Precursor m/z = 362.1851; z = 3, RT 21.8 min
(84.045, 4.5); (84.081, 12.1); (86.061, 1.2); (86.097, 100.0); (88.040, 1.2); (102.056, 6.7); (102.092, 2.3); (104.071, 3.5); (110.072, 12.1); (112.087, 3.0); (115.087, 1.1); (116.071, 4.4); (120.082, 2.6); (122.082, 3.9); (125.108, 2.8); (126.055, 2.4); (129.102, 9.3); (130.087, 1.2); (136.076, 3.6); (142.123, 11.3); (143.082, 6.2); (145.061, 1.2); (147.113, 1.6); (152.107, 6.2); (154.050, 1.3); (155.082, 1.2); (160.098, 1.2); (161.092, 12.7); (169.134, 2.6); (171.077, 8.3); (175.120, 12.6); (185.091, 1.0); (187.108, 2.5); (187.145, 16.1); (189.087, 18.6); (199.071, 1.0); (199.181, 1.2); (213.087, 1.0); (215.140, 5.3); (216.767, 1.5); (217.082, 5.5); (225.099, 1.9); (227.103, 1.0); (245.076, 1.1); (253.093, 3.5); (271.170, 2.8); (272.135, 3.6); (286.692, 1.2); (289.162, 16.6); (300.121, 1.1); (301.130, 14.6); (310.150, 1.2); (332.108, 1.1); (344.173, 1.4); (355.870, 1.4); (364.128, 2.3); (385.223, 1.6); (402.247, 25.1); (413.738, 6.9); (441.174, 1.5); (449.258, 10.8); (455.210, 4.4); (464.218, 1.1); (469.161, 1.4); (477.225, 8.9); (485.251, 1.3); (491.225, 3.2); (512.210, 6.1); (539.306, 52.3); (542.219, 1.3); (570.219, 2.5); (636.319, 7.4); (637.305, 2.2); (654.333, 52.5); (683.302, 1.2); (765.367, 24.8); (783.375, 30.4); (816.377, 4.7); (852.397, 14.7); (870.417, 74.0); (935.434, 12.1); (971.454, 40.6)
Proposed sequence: LTSEDHINR
Certainty: high
Mods: none
Precursor mass error: +2.4 ppm
Cleavages seen: 8 of 8
Source protein: Pleckstrin homology domain-containing family A member 5 (PLEKHA5, Q9HAU0)
Residues: 224-232
Measured neutral mass: 1083.533 Da
Residues whose order the peaks leave open: none
Ions assigned: 84.045 immonium E-H2O; 86.097 immonium L/I; 88.040 immonium D; 102.056 immonium E; 110.072 immonium H; 112.087 immonium R-NH3; 161.092 int. TS-CO; 171.077 int. TS-H2O; 175.120 y1; 187.145 a2; 189.087 int. TS; 199.071 int. SE-H2O; 215.140 b2; 217.082 int. SE; 225.099 int. DH-CO; 245.076 int. ED; 253.093 int. DH; 272.135 y2-NH3; 289.162 y2; 332.108 int. SED; 385.223 y3-NH3; 402.247 y3; 477.225 y8-H2O^2; 539.306 y4; 636.319 y5-H2O; 637.305 y5-NH3; 654.333 y5; 683.302 b6; 765.367 y6-H2O; 783.375 y6; 852.397 y7-H2O; 870.417 y7; 971.454 y8

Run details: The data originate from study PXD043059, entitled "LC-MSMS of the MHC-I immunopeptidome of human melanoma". The sample material stems from Homo sapiens. The sample: extract: MHC class I immunoprecipitated peptides. The peptides were not produced by a protease digestion step. MS/MS acquired on orbitrap.